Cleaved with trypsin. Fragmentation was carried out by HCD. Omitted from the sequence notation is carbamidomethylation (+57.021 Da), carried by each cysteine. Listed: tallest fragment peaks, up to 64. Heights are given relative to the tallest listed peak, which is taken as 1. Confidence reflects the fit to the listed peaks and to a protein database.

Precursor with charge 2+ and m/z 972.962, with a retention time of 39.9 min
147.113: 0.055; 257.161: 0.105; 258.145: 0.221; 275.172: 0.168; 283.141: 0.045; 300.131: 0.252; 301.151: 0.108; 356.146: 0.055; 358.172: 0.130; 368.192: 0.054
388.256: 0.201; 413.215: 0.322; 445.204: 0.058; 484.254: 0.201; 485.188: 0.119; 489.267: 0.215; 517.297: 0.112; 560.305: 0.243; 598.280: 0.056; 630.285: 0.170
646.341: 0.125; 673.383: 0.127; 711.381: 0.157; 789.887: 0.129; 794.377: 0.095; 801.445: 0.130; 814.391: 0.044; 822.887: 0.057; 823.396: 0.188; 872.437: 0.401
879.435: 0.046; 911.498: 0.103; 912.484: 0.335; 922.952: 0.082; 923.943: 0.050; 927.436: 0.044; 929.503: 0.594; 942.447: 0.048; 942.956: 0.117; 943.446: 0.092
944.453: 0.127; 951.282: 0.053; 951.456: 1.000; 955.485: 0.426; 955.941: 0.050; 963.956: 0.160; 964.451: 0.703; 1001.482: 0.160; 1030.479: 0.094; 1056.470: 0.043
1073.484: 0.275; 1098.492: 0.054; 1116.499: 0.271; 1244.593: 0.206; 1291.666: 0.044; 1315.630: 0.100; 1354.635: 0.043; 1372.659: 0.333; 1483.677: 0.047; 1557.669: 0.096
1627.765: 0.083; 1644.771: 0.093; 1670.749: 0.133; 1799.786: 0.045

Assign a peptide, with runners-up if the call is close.
[+43.0058]-GSLGSQGAKDEPEEELQK - 99%

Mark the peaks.
147.113 y1; 257.161 y2-H2O; 258.145 y2-NH3; 275.172 y2; 283.141 b3-H2O; 301.151 b3; 356.146 EPE internal; 358.172 b4; 388.256 y3; 445.204 b5; 485.188 EPEE internal; 517.297 y4; 630.285 b7; 646.341 y5; 794.377 y14++; 822.887 y15++; 872.437 y7; 879.435 y16++; 922.952 y17++; 944.453 b10; 963.956 parent-H2O++; 964.451 parent-NH3++; 1001.482 y8; 1056.470 b11-NH3; 1073.484 b11; 1098.492 y9-H2O; 1116.499 y9; 1244.593 y10; 1315.630 y11; 1354.635 y12-H2O; 1372.659 y12; 1483.677 y13-NH3; 1557.669 b15; 1644.771 y15; 1670.749 b16